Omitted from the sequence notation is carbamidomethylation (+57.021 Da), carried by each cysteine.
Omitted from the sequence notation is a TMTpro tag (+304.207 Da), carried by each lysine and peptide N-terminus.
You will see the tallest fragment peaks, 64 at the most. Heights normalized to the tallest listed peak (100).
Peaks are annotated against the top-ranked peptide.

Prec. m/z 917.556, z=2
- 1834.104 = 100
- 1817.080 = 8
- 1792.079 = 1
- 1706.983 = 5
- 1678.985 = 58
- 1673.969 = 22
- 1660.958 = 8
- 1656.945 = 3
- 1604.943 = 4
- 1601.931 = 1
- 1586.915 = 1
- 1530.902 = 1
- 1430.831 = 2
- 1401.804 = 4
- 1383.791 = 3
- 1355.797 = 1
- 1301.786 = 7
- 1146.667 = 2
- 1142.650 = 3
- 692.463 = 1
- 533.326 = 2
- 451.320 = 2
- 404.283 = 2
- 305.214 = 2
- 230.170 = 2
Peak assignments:
mz,ion
451.320,y1
692.463,y3
1301.786,y8
1430.831,y9
404.283,b1
533.326,b2
1142.650,b7
1383.791,b9
1355.797,a9
1834.104,p
305.214,tag ion
Interpretation: VEPLRNELQK - 90%
Measured neutral mass: 1833.097 Da
Stretches of unproven order: P3-E7, L8-Q9

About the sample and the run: Source species: Rattus norvegicus. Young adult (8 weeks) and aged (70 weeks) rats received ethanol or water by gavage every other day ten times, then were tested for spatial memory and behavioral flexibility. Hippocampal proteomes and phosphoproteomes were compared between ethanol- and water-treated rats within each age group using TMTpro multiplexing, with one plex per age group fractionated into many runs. Conditions of this sample: material: hippocampus; time: young adult (8 weeks old at start); tmt mix: ethanol gavage and water gavage rats; fraction: 4. Proteins were digested with trypsin. Spectra from Q Exactive HF.